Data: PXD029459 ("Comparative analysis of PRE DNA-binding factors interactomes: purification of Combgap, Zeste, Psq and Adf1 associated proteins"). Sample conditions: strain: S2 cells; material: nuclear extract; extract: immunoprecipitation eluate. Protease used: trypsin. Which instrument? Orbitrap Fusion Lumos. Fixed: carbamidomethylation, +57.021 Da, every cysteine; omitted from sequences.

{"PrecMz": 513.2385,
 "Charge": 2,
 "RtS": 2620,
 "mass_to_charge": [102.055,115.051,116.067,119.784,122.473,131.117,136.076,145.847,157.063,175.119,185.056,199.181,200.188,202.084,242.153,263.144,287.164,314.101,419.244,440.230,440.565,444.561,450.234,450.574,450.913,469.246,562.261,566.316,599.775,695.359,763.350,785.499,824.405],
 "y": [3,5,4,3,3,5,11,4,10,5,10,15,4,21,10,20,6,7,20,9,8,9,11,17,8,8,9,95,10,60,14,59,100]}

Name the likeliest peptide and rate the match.
SNEEFRPF (99%)

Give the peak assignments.
102.06 imm. E
185.06 b2-17
202.08 b2
263.14 y2
314.10 b3-17
419.24 y3
566.32 y4
695.36 y5
763.35 b6
824.41 y6